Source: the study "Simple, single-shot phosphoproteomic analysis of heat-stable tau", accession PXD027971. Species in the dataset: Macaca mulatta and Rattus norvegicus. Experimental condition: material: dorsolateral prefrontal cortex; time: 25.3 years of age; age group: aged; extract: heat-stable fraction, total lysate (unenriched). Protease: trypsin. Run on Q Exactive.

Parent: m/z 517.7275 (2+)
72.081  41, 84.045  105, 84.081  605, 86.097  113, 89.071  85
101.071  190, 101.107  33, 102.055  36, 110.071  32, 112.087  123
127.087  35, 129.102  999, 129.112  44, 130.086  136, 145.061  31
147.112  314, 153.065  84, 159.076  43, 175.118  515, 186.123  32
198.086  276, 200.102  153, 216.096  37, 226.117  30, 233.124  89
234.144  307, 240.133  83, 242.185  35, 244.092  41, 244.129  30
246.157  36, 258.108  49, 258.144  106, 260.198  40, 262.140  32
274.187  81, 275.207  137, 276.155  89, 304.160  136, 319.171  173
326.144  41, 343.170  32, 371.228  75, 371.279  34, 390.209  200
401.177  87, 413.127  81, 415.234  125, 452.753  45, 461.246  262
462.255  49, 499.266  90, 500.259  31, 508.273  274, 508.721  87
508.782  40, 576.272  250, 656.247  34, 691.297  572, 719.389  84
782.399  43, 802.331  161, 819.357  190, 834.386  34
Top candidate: GSAQDDAAGSR
ID confidence: very strong
Molecular formula: C38H63N15O19 | Monoisotopic mass: 1033.4425 Da | Cleavages seen: 8 of 10 | Protein: PNMA-like protein 2 (PNMAL2, I2CXE0) | Protein positions: 580-590 | Species: Macaca mulatta
Fragment ions: immonium Q-17 = 84.045; immonium Q = 101.071; immonium R-17 = 112.087; immonium R = 129.112; b2 = 145.061; y1 = 175.118; b3-18 = 198.086; AAG internal = 200.102; b3 = 216.096; DAA internal = 258.108; y3 = 319.171; b4-18 = 326.144; y4 = 390.209; y8-18^2 = 401.177; y5 = 461.246; p-18^2 = 508.721; y6 = 576.272; y7 = 691.297; y8-17 = 802.331; y8 = 819.357